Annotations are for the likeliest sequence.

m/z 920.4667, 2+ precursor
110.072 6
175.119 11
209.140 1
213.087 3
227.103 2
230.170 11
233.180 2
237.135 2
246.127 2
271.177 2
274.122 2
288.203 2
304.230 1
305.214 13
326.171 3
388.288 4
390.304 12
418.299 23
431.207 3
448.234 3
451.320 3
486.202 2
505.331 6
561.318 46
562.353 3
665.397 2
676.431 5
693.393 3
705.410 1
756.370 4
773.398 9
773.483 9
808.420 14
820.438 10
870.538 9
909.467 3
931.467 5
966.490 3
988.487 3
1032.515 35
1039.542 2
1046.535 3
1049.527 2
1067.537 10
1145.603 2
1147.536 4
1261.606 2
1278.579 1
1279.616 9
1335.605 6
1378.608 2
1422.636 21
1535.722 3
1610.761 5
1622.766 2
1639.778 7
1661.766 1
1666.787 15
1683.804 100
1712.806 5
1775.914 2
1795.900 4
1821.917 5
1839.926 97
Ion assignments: 1839.926 -> parent; 561.318 -> y4; 1032.515 -> y9; 418.299 -> b1; 1422.636 -> y13; 808.420 -> b5; 305.214 -> whole tag; 390.304 -> a1; 175.119 -> y1; 1067.537 -> b8; 773.398 -> y6; 1279.616 -> b10; 1335.605 -> y12; 505.331 -> b2; 931.467 -> y8; 1147.536 -> y10; 756.370 -> y6-17; 693.393 -> b4; 431.207 -> y3-17; 213.087 -> internal PD; 448.234 -> y3; 966.490 -> b7; 909.467 -> b6; 562.353 -> b3; 326.171 -> internal PDI; 274.122 -> internal IC[Carbamidomethyl]; 288.203 -> y2; 1049.527 -> b8-18; 271.177 -> y2-17; 246.127 -> internal IC[Carbamidomethyl]-28; 1039.542 -> a8; 1261.606 -> b10-18; 665.397 -> a4; 486.202 -> internal PDIC[Carbamidomethyl]; 1278.579 -> y11
Proposed sequence: [TMTpro]-ISGMDTGTPDIC[Carbamidomethyl]LR
Conf.: 0.99
Could also be: nothing close
PTMs: a TMTpro tag on the N-terminus and carbamidomethylation on C12
Molecular formula: C70[13C]7H131N19[15N]2O26S2
Calculated monoisotopic mass: 1838.9191 Da
Share of listed intensity explained: 62%
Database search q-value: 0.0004
Protein match: LOW QUALITY PROTEIN: neuroblast differentiation-associated protein AHNAK-like (LOC103063636, A0A9F5N5L0)
Location: 3743-3756

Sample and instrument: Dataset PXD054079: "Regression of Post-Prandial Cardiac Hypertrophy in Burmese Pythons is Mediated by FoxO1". The sample analysed here came from Python bivittatus. Experimental condition: material: heart ventricle tissue; mixed: pooled feeding timepoints (TMT multiplex). Protease for the digest: trypsin. Acquisition instrument: Q Exactive HF-X. Fragments with a clear isotope pattern were recalculated as singly charged ions.